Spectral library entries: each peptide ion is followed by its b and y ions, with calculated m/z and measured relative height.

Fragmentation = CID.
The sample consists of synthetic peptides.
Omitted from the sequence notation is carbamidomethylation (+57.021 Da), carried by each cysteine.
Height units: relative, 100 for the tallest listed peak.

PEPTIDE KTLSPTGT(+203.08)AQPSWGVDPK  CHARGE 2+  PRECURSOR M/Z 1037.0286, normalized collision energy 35
359.193 <2> "y3+"
430.266 <2> "b4+"
458.261 <1> "y4+"
515.282 <3> "y5+"
643.335 <1> "b11++"
685.388 <2> "b7+"
701.362 <4> "y6+"
779.891 <1> "b13++"
857.936 <4> "b15++"
885.446 <18> "y8+"
915.449 <2> "b16++"
922.457 <2> "y16++"
963.976 <1> "b17++"
972.981 <2> "y17++"
989.515 <4> "b8+"
1013.505 <3> "y9+"
1084.542 <4> "y10+"
1188.611 <8> "b10+"
1372.695 <3> "b12+"
1388.669 <1> "y11+"
1558.775 <1> "b13+"
1643.791 <4> "y14+"
1714.865 <2> "b15+"
1730.823 <1> "y15+"
1829.892 <100> "b16+"

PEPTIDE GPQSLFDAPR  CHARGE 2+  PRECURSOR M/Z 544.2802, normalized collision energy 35
175.119 <4> "y1+"
272.172 <18> "y2+"
283.140 <7> "b3+"
343.209 <27> "y3+"
359.698 <2> "y6++"
370.172 <6> "b4+"
458.236 <38> "y4+"
467.243 <6> "y8++"
483.256 <34> "b5+"
515.769 <23> "y9++"
605.304 <100> "y5+"
630.325 <9> "b6+"
718.388 <14> "y6+"
745.352 <16> "b7+"
805.420 <30> "y7+"
816.389 <12> "b8+"
913.441 <2> "b9+"
933.479 <4> "y8+"

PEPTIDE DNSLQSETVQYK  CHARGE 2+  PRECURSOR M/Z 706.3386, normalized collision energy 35
230.077 <6> "b2+"
310.176 <18> "y2+"
317.109 <8> "b3+"
384.200 <6> "y6++"
430.193 <12> "b4+"
438.235 <24> "y3+"
491.746 <4> "y8++"
537.303 <16> "y4+"
548.288 <2> "y9++"
558.252 <18> "b5+"
591.804 <35> "y10++"
638.351 <47> "y5+"
645.284 <14> "b6+"
648.825 <18> "y11++"
767.393 <27> "y6+"
774.326 <14> "b7+"
854.425 <100> "y7+"
875.374 <6> "b8+"
974.443 <16> "b9+"
982.484 <90> "y8+"
1095.568 <12> "y9+"
1102.501 <20> "b10+"
1182.600 <10> "y10+"
1265.564 <18> "b11+"

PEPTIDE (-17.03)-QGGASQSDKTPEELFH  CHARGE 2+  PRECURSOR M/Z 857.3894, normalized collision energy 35
297.119 <8> "b4+"
303.145 <22> "y2+"
384.151 <11> "b5+"
416.229 <13> "y3+"
500.759 <1> "y8++"
512.210 <9> "b6+"
545.272 <13> "y4+"
558.272 <2> "y9++"
585.257 <6> "b12++"
599.242 <13> "b7+"
601.788 <1> "y10++"
649.778 <8> "b13++"
665.817 <4> "y11++"
674.314 <7> "y5+"
706.320 <5> "b14++"
709.333 <13> "y12++"
714.269 <9> "b8+"
744.852 <4> "y13++"
771.367 <100> "y6+"
773.363 <8> "y14++"
779.855 <2> "b15++"
801.873 <3> "y15++"
842.364 <7> "b9+"
872.415 <29> "y7+"
943.412 <74> "b10+"
1000.510 <40> "y8+"
1040.464 <2> "b11+"
1115.537 <15> "y9+"
1169.507 <18> "b12+"
1202.569 <29> "y10+"
1298.550 <26> "b13+"
1330.627 <1> "y11+"
1411.634 <24> "b14+"
1417.659 <2> "y12+"
1558.702 <42> "b15+"

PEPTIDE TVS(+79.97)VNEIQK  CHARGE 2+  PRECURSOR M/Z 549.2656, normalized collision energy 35
201.123 <23> "b2+"
275.171 <4> "y2+"
368.122 <5> "b3+"
388.255 <7> "y3+"
449.208 <1> "y7++"
467.190 <2> "b4+"
498.742 <9> "y8++"
517.298 <10> "y4+"
581.233 <3> "b5+"
631.341 <24> "y5+"
710.276 <3> "b6+"
730.409 <8> "y6+"
823.360 <2> "b7+"
897.408 <100> "y7+"
951.418 <4> "b8+"